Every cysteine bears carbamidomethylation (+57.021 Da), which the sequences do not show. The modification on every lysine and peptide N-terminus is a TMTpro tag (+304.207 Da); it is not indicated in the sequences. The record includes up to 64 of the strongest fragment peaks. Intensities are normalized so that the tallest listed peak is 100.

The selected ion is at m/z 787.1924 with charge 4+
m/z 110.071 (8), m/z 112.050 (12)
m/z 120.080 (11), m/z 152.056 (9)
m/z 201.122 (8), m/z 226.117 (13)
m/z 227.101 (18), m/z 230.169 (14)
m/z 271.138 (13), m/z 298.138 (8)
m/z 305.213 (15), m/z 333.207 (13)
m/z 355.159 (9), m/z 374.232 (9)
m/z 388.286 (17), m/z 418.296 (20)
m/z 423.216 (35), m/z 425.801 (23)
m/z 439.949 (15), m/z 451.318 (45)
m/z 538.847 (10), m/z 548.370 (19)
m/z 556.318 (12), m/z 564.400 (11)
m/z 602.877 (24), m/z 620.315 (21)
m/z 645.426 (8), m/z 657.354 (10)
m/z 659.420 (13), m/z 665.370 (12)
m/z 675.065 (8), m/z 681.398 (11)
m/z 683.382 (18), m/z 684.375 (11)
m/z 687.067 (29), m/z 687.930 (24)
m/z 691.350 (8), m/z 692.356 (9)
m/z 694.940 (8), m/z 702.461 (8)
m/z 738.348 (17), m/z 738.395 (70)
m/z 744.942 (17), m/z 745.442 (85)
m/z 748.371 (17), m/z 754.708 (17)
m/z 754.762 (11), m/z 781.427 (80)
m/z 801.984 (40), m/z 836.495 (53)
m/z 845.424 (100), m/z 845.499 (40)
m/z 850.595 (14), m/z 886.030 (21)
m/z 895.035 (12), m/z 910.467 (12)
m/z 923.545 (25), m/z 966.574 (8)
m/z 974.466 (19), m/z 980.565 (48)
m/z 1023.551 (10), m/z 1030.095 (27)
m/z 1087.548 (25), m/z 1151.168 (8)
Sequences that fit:
1. LKPEQLGDISVGNVLEPGAGAVM(+15.99)AR, 99%
Modified residues: oxidation on M23 | Calculated mass: 3144.7462 Da | Intensity explained: 67% | Bond coverage: 18 of 24 | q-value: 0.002
Peak identities:
ion	m/z
internal IS	201.122
internal PGA	226.117
internal PE	227.101
internal VGN	271.138
whole tag	305.213
internal PEQ	355.159
b1	418.296
y9++	423.216
b2++	425.801
b4++	538.847
y6-CH4SO	556.318
b5++	602.877
y6	620.315
b6++	659.420
y8-CH4SO	684.375
b7++	687.930
y7	691.350
b8++	745.442
y8	748.371
y9-CH4SO	781.427
b9++	801.984
b10-H2O++	836.495
y9	845.424
b10++	845.499
b2	850.595
b11-H2O++	886.030
b11++	895.035
y10-CH4SO	910.467
b12++	923.545
y10	974.466
b13++	980.565
y11-CH4SO	1023.551
b14++	1030.095
y11	1087.548
b16++	1151.168

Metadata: The digest was prepared with trypsin. Fragmentation method: HCD.